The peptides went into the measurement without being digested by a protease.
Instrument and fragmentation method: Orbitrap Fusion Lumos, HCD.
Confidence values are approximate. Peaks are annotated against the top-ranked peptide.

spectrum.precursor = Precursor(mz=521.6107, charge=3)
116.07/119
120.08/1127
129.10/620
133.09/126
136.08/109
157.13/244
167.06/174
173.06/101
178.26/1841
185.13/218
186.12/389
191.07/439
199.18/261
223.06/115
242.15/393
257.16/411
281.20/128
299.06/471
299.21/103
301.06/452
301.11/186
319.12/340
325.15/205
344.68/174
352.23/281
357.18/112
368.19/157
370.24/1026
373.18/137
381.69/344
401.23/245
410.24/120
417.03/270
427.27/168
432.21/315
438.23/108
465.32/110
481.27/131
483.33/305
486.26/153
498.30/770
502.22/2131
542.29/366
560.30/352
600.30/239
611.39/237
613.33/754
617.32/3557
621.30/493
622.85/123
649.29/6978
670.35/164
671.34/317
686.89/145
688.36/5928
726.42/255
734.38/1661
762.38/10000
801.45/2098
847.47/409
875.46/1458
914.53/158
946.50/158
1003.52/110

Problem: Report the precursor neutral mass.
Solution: 1561.810 Da, which is the difference m/z − 1.00728 multiplied by 3.

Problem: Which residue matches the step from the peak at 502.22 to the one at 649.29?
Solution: Measured gap 147.07 versus residue mass 147.07: a match to phenylalanine (F).

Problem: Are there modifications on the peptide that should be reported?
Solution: The answer is no.

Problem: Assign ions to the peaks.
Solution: 191.07: y2 +DG | 319.12: y3 +Q | 432.21: y4 +L | 560.30: y5 +K | 617.32: y6 +G | 688.36: y7 +A | 344.68: y7++ | 801.45: y8 +I | 401.23: y8++ | 914.53: y9 +L | 373.18: b3 +RSE | 502.22: b4 +E | 649.29: b5 +F | 325.15: b5++ | 762.38: b6 +L | 381.69: b6++ | 875.46: b7 +I | 438.23: b7++ | 946.50: b8 +A | 1003.52: b9 +G | 622.85: b11++ +KL | 686.89: b12++ +Q | 173.06: y2-H2O | 301.11: y3-H2O | 542.29: y5-H2O | 600.30: y6-NH3 | 670.35: y7-H2O | 671.34: y7-NH3 | 621.30: a5 | 734.38: a6 | 847.47: a7 | 157.13: internal IA-CO | 185.13: internal IA | 186.12: internal GK | 242.15: internal LQ | 257.16: internal AGK | 299.21: internal GKL | 357.18: internal LQD | 370.24: internal KLQ | 427.27: internal GKLQ | 120.08: imm. F

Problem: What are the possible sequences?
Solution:
1) RSEEFLIAGKLQDG (very strong, 99%)

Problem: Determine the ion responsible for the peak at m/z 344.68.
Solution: m/z 344.68 is assigned as y7++, that is, the last 7 residues (AGKLQDG), charge 2+.

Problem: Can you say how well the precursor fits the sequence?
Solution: Taking 521.6106 as the calculated m/z, the error equals +0.2 ppm.

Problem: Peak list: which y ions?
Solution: y2, y3, y4, y5, y6, y7, y8 and y9.

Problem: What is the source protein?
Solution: Metalloproteinase inhibitor 1 (TIMP1, P01033), residues 102 to 115.